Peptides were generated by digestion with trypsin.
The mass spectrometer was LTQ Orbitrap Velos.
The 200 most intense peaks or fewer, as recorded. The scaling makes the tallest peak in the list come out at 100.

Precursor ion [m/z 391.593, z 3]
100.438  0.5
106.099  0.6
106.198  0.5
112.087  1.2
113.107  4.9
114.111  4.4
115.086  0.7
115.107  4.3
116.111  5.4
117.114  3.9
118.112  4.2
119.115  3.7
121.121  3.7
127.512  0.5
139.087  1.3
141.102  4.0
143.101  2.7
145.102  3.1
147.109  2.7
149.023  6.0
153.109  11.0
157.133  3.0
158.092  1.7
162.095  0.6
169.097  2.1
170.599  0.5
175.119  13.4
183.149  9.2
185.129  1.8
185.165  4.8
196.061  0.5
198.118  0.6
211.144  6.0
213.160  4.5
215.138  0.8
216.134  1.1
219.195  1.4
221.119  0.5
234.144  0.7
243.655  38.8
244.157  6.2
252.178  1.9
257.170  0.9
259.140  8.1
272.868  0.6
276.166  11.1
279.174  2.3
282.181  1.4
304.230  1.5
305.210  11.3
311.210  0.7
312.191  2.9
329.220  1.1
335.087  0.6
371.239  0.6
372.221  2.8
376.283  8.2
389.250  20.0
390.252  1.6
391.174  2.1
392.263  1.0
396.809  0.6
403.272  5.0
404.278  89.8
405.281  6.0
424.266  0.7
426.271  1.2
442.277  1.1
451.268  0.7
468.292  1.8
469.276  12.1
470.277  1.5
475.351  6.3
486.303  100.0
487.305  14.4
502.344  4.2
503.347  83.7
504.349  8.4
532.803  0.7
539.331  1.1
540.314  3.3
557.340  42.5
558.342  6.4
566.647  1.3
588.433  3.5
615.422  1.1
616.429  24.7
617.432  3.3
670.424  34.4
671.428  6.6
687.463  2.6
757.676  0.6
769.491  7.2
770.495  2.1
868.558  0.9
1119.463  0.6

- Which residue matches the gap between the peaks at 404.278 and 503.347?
  That is a gap of 99.069, so it matches valine (V) (residue mass 99.068).

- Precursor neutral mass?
  First m/z − 1.00728, then × 3: 1171.757 Da.

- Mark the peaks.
  175.12 y1; 276.17 y2; 389.25 y3; 486.30 y4; 243.66 y4^2; 557.34 y5; 279.17 y5^2; 670.42 y6; 769.49 y7; 257.17 y7^3; 404.28 b1; 503.35 b2; 616.43 b3; 687.46 b4; 158.09 y1-NH3; 259.14 y2-NH3; 371.24 y3-H2O; 372.22 y3-NH3; 468.29 y4-H2O; 469.28 y4-NH3; 539.33 y5-H2O; 540.31 y5-NH3; 376.28 a1; 475.35 a2; 588.43 a3; 141.10 int. AP-CO; 157.13 int. LA-CO; 169.10 int. AP; 183.15 int. PL-CO; 185.13 int. LA; 185.17 int. VL-CO; 211.14 int. PL; 213.16 int. VL; 215.14 int. LT; 282.18 int. LAP; 312.19 int. PLT; 112.09 immonium R-NH3; 305.21 whole tag; 113.11 tag reporter; 114.11 tag reporter; 115.11 tag reporter; 116.11 tag reporter; 117.11 tag reporter; 118.11 tag reporter; 119.12 tag reporter; 121.12 tag reporter; 244.16 y4^2 isotope; 390.25 y3 isotope; 405.28 b1 isotope; 470.28 y4-NH3 isotope; 487.31 y4 isotope; 504.35 b2 isotope; 558.34 y5 isotope; 617.43 b3 isotope; 671.43 y6 isotope; 770.50 y7 isotope

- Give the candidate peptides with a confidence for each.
  [+304.2054]-VVLAPLTR
Estimated probability: 0.99